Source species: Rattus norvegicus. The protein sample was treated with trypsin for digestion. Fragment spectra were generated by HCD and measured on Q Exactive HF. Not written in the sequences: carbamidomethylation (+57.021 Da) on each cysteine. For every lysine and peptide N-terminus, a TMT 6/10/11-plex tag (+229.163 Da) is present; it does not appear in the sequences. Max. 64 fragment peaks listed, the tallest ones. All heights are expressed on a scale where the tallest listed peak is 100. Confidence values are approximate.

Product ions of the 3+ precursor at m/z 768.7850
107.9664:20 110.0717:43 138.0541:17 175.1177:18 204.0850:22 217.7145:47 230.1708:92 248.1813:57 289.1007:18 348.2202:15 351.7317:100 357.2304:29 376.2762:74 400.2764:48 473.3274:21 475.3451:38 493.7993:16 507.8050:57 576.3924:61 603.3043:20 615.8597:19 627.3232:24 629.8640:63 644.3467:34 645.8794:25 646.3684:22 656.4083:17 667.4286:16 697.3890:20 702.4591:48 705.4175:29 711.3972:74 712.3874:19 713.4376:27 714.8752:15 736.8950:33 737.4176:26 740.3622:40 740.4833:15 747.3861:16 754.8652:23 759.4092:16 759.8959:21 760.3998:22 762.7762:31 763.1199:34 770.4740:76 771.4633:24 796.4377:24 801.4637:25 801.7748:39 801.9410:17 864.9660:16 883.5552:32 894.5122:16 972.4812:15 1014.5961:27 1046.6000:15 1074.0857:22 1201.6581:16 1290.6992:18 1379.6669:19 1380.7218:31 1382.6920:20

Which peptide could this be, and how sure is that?
1. KDPSQPFYLGHTVK: 0.99

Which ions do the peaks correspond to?
110.07 imm(H)
230.17 intact tag
348.22 y4-H2O++
351.73 b2++
357.23 y4++
376.28 y1
475.35 y2
507.81 b5++
576.39 y3
629.86 b7++
645.88 y9++
702.46 b2
711.40 b8++
713.44 y4
762.78 precursor-H2O+++
763.12 precursor-NH3+++
770.47 y5
796.44 b10++
801.94 y12++
864.97 b11++
883.56 y6
1014.60 b5